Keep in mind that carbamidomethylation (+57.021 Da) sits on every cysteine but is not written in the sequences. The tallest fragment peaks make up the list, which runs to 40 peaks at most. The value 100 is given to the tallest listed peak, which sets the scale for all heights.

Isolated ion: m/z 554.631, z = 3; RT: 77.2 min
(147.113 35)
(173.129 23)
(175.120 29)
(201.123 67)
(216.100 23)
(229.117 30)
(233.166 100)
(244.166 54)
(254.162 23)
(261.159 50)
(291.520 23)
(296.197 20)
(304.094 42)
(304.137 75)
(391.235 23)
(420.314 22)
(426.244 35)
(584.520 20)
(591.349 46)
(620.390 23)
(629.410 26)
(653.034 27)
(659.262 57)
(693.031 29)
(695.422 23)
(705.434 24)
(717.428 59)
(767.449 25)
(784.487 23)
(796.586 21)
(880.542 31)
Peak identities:
- y1, 147.113
- y2, 244.166
- y3, 391.235
- y5, 591.349
- b2, 201.123
- a2, 173.129
Call: VTPPEGYDVITVFPK
P(correct): 0.90
Modified residues: none; Elemental formula: C79H120N16O23; Monoisotopic mass: 1660.8712 Da; Bonds covered: 5 of 14; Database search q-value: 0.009; Source protein: PDZ and LIM domain protein 1 (PDLIM1, Q5E9E1); Residues: 314-328; Species: Bos taurus; Precursor neutral mass: 1660.871 Da; Order not fixed by the main ion series: V1-T2, P3-I10, T11-V12

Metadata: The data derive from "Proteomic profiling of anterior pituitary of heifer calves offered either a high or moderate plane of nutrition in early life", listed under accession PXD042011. The sample analysed here came from Bos taurus. Sample conditions: material: anterior pituitary; time: 21 weeks of age. Enzyme used for proteolysis: trypsin. Precursors were fragmented using HCD; instrument: Q Exactive HF.